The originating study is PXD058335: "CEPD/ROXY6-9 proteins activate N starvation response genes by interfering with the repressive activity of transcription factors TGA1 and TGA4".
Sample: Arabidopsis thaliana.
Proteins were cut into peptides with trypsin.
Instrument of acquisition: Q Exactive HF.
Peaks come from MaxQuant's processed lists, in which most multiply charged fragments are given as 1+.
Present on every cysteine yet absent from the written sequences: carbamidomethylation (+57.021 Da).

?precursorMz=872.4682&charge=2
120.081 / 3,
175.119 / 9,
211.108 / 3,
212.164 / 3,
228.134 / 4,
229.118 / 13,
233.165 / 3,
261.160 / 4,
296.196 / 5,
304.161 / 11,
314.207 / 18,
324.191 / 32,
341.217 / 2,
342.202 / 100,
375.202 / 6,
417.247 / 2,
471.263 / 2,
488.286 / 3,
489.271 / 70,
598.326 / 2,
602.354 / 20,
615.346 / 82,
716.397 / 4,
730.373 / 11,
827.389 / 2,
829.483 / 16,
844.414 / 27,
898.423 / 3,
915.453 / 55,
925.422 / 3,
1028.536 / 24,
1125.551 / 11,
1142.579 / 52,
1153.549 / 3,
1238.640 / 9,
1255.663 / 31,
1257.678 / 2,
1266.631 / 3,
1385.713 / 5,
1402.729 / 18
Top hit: (+27.99)-VTLFLNLANDPTIER, probability 85%
Mods: formylation on the N-terminus; Formula: C78H126N20O25; Calculated monoisotopic mass: 1742.9203 Da; Precursor error: +0.9 ppm; Matched intensity: 97%; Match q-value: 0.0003; Precursor neutral mass: 1742.922 Da
Peak assignments:
120.081 / 3 Imm-F,
175.119 / 9 y1,
211.108 / 3 b2-18,
212.164 / 3 ?,
228.134 / 4 internal LN,
229.118 / 13 b2,
233.165 / 3 internal LF-28,
261.160 / 4 internal LF,
296.196 / 5 ?,
304.161 / 11 y2,
314.207 / 18 a3,
324.191 / 32 b3-18,
341.217 / 2 internal LNL,
342.202 / 100 b3,
375.202 / 6 internal FLN,
417.247 / 2 y3,
471.263 / 2 b4-18,
488.286 / 3 internal LFLN,
489.271 / 70 b4,
598.326 / 2 ?,
602.354 / 20 b5,
615.346 / 82 y5,
716.397 / 4 b6,
730.373 / 11 y6,
827.389 / 2 y7-17,
829.483 / 16 b7,
844.414 / 27 y7,
898.423 / 3 y8-17,
915.453 / 55 y8,
925.422 / 3 ?,
1028.536 / 24 y9,
1125.551 / 11 y10-17,
1142.579 / 52 y10,
1153.549 / 3 ?,
1238.640 / 9 y11-17,
1255.663 / 31 y11,
1257.678 / 2 ?,
1266.631 / 3 ?,
1385.713 / 5 y12-17,
1402.729 / 18 y12